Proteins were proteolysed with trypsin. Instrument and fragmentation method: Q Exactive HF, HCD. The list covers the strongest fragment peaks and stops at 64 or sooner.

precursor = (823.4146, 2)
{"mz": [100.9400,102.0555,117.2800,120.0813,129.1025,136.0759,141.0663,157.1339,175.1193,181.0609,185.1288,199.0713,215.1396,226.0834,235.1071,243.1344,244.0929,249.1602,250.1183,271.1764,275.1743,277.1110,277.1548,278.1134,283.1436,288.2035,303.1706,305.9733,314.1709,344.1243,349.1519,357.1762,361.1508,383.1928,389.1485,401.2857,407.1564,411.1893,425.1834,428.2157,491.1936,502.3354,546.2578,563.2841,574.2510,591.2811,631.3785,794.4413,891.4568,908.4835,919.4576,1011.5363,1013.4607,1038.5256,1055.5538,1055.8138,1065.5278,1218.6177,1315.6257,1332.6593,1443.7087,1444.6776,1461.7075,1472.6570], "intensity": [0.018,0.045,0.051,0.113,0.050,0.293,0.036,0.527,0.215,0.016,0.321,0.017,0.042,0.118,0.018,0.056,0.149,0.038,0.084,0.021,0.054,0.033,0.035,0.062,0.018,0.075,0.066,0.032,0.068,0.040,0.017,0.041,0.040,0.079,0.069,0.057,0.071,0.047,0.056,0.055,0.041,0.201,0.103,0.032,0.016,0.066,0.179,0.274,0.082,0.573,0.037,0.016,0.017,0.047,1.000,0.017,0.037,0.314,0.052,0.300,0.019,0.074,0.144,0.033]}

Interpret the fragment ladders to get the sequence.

The neutral mass calculated from the precursor m/z 823.4146 and charge 2+ is 1644.815 Da.

y-ion series, C-terminus onward, starting at 19.018 (water plus a proton):
y1 175.1193: +156.1015 = R
y2 288.2035: +113.0842 = L/I
y3 401.2857: +113.0822 = L/I
y4 502.3354: +101.0497 = T
y5 631.3785: +129.0431 = E
y6 794.4413: +163.0628 = Y
y7 908.4835: +114.0422 = N
y8 1055.5538: +147.0703 = F
y9 1218.6177: +163.0639 = Y
y10 1332.6593: +114.0416 = N
y11 1461.7075: +129.0482 = E
Difference between MH+ and the last y ion: 184.11 = a gap that may be A + L/I (this step gives no order)

b ladder (N-terminus first), start = proton (1.007):
b2 185.1288: +184.1215 = a gap that may be A + L/I (this step gives no order)
b3 314.1709: +129.0421 = E
b4 428.2157: +114.0448 = N
b5 591.2811: +163.0654 = Y

Combined: {184.1215}ENYFNYETLLR. These steps give only the mass of each gap. Leu and Ile weigh the same, so both are written L.

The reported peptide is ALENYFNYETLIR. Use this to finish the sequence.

AL accounts for the 184.1215 gap (calc. 184.121).
Its calculated mass is 1644.815 Da, and the precursor gives 1644.815.

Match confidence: secure
Marked peaks:
immonium E 102.06
immonium F 120.08
immonium Y 136.08
a2 157.13
y1 175.12
b2 185.13
int(TL) 215.14
int(EN-H2O) 226.08
int(LE) 243.13
int(EN) 244.09
int(NY-CO) 250.12
y2-NH3 271.18
int(NY) 278.11
y2 288.20
b3 314.17
int(LEN) 357.18
int(ENY-H2O) 389.15
y3 401.29
int(ENY) 407.16
b4-NH3 411.19
int(NYF) 425.18
b4 428.22
y4 502.34
a5 563.28
b5-NH3 574.25
b5 591.28
y5 631.38
y6 794.44
y7-NH3 891.46
y7 908.48
y8-NH3 1038.53
y8 1055.55
y9 1218.62
y10-NH3 1315.63
y10 1332.66
y11-NH3 1444.68
y11 1461.71